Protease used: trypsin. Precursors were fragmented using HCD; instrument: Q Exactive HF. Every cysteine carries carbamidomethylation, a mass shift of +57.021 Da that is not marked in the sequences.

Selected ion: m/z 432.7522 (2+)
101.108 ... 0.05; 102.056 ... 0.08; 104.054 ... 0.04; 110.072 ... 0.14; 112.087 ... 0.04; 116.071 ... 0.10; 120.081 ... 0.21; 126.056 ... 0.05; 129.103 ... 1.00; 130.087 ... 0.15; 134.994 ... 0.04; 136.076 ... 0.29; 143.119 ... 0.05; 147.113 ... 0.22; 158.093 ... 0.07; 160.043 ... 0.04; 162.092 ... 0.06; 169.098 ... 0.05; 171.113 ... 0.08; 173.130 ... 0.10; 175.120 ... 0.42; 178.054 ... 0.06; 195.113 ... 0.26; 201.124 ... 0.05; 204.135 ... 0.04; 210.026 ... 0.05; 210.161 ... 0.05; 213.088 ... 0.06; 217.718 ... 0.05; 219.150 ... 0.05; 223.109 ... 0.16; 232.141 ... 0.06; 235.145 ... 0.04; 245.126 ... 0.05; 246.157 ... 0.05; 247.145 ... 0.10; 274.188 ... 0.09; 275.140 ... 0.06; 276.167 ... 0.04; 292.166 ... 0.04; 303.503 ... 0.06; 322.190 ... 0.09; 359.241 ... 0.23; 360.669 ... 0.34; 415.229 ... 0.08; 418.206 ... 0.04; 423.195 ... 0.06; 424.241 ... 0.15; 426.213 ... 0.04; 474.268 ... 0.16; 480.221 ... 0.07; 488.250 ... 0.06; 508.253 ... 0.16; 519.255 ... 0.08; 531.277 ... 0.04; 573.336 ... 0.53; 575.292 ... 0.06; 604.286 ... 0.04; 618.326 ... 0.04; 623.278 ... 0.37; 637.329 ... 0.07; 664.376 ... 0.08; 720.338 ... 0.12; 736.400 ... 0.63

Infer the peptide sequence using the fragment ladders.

The neutral mass is 863.490 Da for the 2+ precursor at m/z 432.7522.

Here is the y series, read from the C-terminus and starting from water plus a proton (19.018):
y1 175.120: +156.102 = R
y2 246.157: +71.037 = A
y3 359.241: +113.084 = L/I
y4 474.268: +115.027 = D
y5 573.336: +99.068 = V
y6 736.400: +163.064 = Y
Mass difference, last y ion to MH+: 128.10 = K

Peptide: KYVDIAR | calculated mass: 863.487 Da. Telling L from I takes more than these masses.

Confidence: secure, 99%
Peaks accounted for: a1 101.108 | Imm-R-NH3 112.087 | Imm-Y 136.076 | y1-NH3 158.093 | y1 175.120 | y2 246.157 | b2-NH3 275.140 | b2 292.166 | y3 359.241 | prec-NH3(2+) 424.241 | y4 474.268 | b4-H2O 488.250 | y5 573.336 | y6 736.400